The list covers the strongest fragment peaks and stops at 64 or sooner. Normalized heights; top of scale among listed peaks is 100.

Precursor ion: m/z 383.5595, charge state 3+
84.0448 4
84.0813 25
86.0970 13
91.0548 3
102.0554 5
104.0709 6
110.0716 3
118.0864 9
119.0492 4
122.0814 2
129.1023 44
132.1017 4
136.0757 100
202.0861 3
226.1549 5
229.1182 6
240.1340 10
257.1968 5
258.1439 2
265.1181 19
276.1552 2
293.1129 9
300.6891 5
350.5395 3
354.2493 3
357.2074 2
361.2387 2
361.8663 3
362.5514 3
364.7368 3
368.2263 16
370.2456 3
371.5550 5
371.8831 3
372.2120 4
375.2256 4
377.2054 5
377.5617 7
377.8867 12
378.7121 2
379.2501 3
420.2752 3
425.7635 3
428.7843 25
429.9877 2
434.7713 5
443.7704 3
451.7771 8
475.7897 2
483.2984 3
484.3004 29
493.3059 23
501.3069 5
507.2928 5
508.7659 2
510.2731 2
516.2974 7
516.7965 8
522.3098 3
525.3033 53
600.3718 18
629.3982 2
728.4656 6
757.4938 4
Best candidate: YEKKPKKEV - 0.99
Calculated monoisotopic mass: 1147.6601 Da
Mass error: -3.0 ppm
Matched intensity: 60%
Cleavages seen: 7 of 8
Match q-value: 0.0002
Protein: Large ribosomal subunit protein uL18 (RPL5, P46777)
Position in protein: 253-261
Residues the ladder does not order: P5-K6
Annotation: {"84.0448": "E-H2O immonium", "84.0813": "K-NH3 immonium", "102.0554": "E immonium", "118.0864": "y1", "136.0757": "Y immonium", "226.1549": "KP internal", "229.1182": "y2-H2O", "240.1340": "EK-H2O internal", "257.1968": "KK internal", "258.1439": "EK internal", "265.1181": "a2", "293.1129": "b2", "300.6891": "y5^2", "354.2493": "KKP internal", "364.7368": "y6^2", "375.2256": "y3", "377.8867": "precursor-NH3^3", "420.2752": "y7-NH3^2", "428.7843": "y7^2", "451.7771": "b7^2", "484.3004": "y8-H2O^2", "493.3059": "y8^2", "507.2928": "b8-H2O^2", "516.2974": "b8^2", "516.7965": "b8^2 13C", "600.3718": "y5", "728.4656": "y6"}

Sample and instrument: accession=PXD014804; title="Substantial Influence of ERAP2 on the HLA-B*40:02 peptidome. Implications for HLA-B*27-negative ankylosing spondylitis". Sample: Homo sapiens. No protease was added before measurement. MS instrument: Q Exactive | fragmentation: HCD.